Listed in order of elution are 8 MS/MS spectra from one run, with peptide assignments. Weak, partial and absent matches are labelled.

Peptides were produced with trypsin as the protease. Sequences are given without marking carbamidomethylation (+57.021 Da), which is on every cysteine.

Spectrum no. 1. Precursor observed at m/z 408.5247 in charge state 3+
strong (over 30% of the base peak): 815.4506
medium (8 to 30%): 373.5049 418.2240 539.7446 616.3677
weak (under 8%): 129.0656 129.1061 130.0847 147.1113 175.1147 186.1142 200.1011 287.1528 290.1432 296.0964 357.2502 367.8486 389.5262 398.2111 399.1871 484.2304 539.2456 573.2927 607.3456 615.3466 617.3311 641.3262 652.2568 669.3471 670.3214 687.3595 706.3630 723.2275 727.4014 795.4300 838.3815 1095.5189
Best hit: GAQEDDNHPLK (fairly high, 90%)
Precursor neutral mass: 1222.552 Da | Order not shown by the fragments: G1-A2, E4-H8, P9-L10
Peak labels:
129.0656,b2
130.0847,y1-NH3
147.1113,y1
357.2502,y3
484.2304,y8^2+
539.2456,y9-H2O^2+
539.7446,y9-NH3^2+
706.3630,y6-NH3
1095.5189,y9

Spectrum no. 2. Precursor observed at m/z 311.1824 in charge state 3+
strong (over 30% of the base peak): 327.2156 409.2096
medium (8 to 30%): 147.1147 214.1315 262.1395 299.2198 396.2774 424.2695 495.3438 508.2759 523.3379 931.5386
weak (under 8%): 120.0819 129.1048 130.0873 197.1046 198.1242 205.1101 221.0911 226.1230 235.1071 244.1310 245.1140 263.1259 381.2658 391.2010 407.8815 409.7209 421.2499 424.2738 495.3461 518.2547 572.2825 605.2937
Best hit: GRIPVFDK (low, 50%); alternatively GRLPVFDK (low, 50%)
I/L variants: identical fragment masses.
Precursor neutral mass: 930.525 Da
Peak labels for the first candidate:
120.0819,immonium F
130.0873,y1-NH3
147.1147,y1
197.1046,b2-NH3
205.1101,y3^2+
214.1315,b2
244.1310,y2-H2O
245.1140,y2-NH3
262.1395,y2
299.2198,a3
327.2156,b3
391.2010,y3-H2O
409.2096,y3
424.2695,b4
495.3438,a5
508.2759,y4
523.3379,b5
931.5386,parent

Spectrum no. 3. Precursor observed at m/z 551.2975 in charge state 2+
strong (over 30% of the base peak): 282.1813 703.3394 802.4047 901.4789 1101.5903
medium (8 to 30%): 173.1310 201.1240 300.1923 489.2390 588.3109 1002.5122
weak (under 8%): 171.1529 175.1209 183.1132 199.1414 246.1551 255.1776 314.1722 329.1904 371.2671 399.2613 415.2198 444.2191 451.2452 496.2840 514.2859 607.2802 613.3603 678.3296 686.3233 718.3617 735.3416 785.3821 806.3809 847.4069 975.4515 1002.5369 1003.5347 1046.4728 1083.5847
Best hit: VTVVDVNEAR (high, 99%)
Precursor neutral mass: 1100.580 Da | Order not shown by the fragments: N7-E8
Peak labels:
173.1310,a2
175.1209,y1
183.1132,b2-H2O
201.1240,b2
246.1551,y2
282.1813,b3-H2O
300.1923,b3
314.1722,VVD internal
371.2671,a4
399.2613,b4
415.2198,TVVD internal
451.2452,y8^2+
489.2390,y4
496.2840,b5-H2O
514.2859,b5
588.3109,y5
613.3603,b6
686.3233,y6-NH3
703.3394,y6
785.3821,y7-NH3
802.4047,y7
901.4789,y8
1002.5122,y9
1101.5903,parent

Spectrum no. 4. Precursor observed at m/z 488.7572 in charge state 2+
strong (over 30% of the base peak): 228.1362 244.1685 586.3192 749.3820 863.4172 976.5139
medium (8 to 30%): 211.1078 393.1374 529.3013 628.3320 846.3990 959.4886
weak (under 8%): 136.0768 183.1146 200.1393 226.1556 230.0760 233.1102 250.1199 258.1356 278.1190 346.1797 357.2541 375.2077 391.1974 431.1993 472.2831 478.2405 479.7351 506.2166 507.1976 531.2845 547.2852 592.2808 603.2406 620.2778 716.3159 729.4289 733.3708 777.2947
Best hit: INYGGDIPK (high, 98%)
Precursor neutral mass: 975.500 Da | Order not shown by the fragments: P8-K9
Peak labels:
136.0768,immonium Y
200.1393,a2
211.1078,b2-NH3
226.1556,y2-H2O
228.1362,b2
244.1685,y2
357.2541,y3
391.1974,b3
431.1993,b4-NH3
472.2831,y4
529.3013,y5
586.3192,y6
592.2808,a6
603.2406,b6-NH3
620.2778,b6
716.3159,b7-NH3
733.3708,b7
749.3820,y7
846.3990,y8-NH3
863.4172,y8
976.5139,parent

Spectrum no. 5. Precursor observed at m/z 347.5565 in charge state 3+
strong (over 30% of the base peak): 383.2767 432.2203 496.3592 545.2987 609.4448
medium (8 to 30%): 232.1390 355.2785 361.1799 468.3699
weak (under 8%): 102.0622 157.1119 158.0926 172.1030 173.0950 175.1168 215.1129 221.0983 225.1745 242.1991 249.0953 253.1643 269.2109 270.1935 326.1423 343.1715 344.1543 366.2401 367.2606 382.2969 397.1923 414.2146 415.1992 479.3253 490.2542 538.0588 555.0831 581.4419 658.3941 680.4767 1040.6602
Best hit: RIILLAEGR (high, 99%)
Precursor neutral mass: 1039.648 Da | Order not shown by the fragments: R1-I2
Peak labels:
158.0926,y1-NH3
175.1168,y1
215.1129,y2-NH3
232.1390,y2
242.1991,a2
253.1643,b2-NH3
270.1935,b2
343.1715,y3-H2O
344.1543,y3-NH3
355.2785,a3
361.1799,y3
383.2767,b3
414.2146,y4-H2O
415.1992,y4-NH3
432.2203,y4
479.3253,b4-NH3
496.3592,b4
545.2987,y5
609.4448,b5
658.3941,y6
680.4767,b6
1040.6602,parent

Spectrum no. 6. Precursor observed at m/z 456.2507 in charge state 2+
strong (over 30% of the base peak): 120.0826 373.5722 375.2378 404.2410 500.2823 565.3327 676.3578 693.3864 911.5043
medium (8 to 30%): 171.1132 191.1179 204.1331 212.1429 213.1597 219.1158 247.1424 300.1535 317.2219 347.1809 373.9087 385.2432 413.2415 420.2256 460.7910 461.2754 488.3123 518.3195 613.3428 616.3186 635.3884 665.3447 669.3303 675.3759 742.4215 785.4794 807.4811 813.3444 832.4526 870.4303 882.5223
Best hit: AFQTFLGK (fairly high, 95%)
Precursor neutral mass: 910.487 Da | Order not shown by the fragments: A1-F2, T4-F5, G7-K8
Peak labels:
120.0826,immonium F
191.1179,a2
204.1331,y2
219.1158,b2
317.2219,y3
565.3327,y5
675.3759,y6-H2O
676.3578,y6-NH3
693.3864,y6

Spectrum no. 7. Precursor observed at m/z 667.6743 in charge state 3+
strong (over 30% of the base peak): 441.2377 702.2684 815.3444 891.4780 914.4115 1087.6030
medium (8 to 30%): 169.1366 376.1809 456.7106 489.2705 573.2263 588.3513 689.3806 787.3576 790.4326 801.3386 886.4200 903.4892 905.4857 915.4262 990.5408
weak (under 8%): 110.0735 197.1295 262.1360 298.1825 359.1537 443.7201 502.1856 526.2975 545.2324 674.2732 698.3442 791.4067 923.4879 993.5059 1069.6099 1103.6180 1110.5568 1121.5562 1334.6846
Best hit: GCFHAEIVPVTTTVLNDK (high, 99%)
Precursor neutral mass: 2000.001 Da | Order not shown by the fragments: G1-H4, T13-V14, D17-K18
Peak labels:
110.0735,immonium H
197.1295,VP internal
262.1360,y2
359.1537,y3-NH3
376.1809,y3
489.2705,y4
502.1856,b4
545.2324,a5
573.2263,b5
674.2732,a6
689.3806,y6
698.3442,b13-H2O^2+
702.2684,b6
787.3576,a7
790.4326,y7
815.3444,b7
886.4200,a8
891.4780,y8
914.4115,b8
990.5408,y9
1069.6099,y10-H2O
1087.6030,y10
1110.5568,b10

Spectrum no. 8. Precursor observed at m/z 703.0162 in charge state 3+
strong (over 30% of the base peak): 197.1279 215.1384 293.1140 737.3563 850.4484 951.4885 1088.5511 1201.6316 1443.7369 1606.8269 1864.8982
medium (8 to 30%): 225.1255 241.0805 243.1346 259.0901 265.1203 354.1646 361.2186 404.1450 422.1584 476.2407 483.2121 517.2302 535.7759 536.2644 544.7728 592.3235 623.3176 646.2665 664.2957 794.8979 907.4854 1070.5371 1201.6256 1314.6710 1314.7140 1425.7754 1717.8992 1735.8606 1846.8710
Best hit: EIEEYELLHTLNFDSVR (high, 99%)
Precursor neutral mass: 2106.027 Da | Order not shown by the fragments: E1-I2, S15-R17
Peak labels:
215.1384,a2
225.1255,b2-H2O
241.0805,EE-H2O internal
243.1346,b2
259.0901,EE internal
265.1203,EY-CO internal
293.1140,EY internal
354.1646,b3-H2O
361.2186,y3
404.1450,EEY-H2O internal
422.1584,EEY internal
476.2407,y4
483.2121,b4-H2O
535.7759,y9-H2O^2+
536.2644,y9-NH3^2+
544.7728,y9^2+
592.3235,y10-H2O^2+
623.3176,y5
646.2665,b5-H2O
664.2957,b5
737.3563,y6
794.8979,y13-H2O^2+
850.4484,y7
951.4885,y8
1070.5371,y9-H2O
1088.5511,y9
1201.6316,y10
1314.7140,y11
1425.7754,y12-H2O
1443.7369,y12
1606.8269,y13
1735.8606,y14
1846.8710,y15-H2O
1864.8982,y15